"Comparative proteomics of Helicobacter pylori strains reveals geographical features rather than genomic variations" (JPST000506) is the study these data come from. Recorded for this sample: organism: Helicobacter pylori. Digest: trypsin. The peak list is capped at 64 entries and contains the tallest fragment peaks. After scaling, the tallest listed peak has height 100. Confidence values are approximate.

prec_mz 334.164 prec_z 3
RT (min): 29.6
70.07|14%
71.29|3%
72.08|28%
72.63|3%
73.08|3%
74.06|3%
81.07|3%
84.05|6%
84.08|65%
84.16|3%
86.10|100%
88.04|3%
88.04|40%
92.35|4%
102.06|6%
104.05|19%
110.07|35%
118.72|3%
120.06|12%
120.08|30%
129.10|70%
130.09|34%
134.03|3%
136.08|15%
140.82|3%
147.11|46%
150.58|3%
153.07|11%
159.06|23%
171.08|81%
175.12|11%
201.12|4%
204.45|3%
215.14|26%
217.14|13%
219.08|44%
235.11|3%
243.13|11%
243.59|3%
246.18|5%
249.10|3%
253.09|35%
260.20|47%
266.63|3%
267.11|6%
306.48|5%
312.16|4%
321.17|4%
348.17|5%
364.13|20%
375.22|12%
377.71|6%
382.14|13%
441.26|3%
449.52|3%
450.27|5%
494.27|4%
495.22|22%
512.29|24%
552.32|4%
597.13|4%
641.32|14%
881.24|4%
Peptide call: DMLEHDLK, very high
PTMs: none
Elemental formula: C42H69N11O15S
Calculated monoisotopic mass: 999.4695 Da
Neutral mass: 999.470 Da
Residues whose order the peaks leave open: D1-M2
Identified fragments: y1++ at 74.06, imm(E-H2O) at 84.05, imm(K-NH3) at 84.08, imm(L/I) at 86.10, a1 at 88.04, imm(E) at 102.06, imm(M) at 104.05, imm(H) at 110.07, y1-H2O at 129.10, y1-NH3 at 130.09, y1 at 147.11, int(LE-CO) at 215.14, a2 at 219.08, int(LE) at 243.13, int(EH-H2O) at 249.10, int(HD) at 253.09, y2 at 260.20, int(EH) at 267.11, y5-H2O++ at 312.16, y5++ at 321.17, int(EHD-H2O) at 364.13, y3 at 375.22, y6++ at 377.71, int(EHD) at 382.14, y4-H2O at 494.27, int(LEHD) at 495.22, y4 at 512.29, y5 at 641.32